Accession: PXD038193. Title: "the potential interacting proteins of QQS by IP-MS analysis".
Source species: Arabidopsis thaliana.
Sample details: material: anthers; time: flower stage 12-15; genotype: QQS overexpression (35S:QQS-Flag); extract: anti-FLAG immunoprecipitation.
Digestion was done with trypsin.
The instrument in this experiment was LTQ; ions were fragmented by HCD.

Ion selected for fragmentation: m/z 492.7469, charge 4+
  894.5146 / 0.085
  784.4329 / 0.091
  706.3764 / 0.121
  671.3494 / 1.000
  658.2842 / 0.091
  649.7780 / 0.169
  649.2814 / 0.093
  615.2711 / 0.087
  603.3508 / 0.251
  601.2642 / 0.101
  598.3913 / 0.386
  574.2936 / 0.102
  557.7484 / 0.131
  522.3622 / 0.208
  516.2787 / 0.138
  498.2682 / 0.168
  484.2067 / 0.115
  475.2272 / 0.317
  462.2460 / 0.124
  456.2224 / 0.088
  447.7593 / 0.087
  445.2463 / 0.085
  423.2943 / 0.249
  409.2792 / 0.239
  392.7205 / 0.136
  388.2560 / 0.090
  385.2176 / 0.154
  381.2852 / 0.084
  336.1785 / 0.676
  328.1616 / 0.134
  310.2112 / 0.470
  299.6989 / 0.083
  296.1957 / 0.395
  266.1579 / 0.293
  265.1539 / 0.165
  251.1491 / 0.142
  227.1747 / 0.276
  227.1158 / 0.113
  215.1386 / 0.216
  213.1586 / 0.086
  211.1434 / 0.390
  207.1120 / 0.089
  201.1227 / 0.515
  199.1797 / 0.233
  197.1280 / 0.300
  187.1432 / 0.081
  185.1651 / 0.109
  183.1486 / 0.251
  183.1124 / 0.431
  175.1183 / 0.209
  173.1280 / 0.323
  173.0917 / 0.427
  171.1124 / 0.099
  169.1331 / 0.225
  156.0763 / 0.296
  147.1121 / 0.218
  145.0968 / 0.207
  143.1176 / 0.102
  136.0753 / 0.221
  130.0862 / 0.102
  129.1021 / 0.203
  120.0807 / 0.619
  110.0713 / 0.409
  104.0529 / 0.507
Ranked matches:
- VPLVLMNSFNTHDDTHK | very high, 99%
Mods: none
Calculated mass: 1966.9571 Da
Mass error: +0.7 ppm
Bonds covered: 10 of 16
Observed mass: 1966.958 Da
Order not shown by the fragments: V1-P2, F9-H12, T15-H16
Peak identities: 104.0529 is imm M, 110.0713 is imm H, 120.0807 is imm F, 129.1021 is y1-H2O, 130.0862 is y1-NH3, 147.1121 is y1, 169.1331 is a2, 197.1280 is b2, 266.1579 is y2-H2O, 310.2112 is b3, 381.2852 is a4, 385.2176 is y3, 409.2792 is b4, 423.2943 is internal PLVL, 522.3622 is b5, 557.7484 is y9^2, 601.2642 is y10^2, 615.2711 is y5, 649.2814 is y11-H2O^2, 658.2842 is y11^2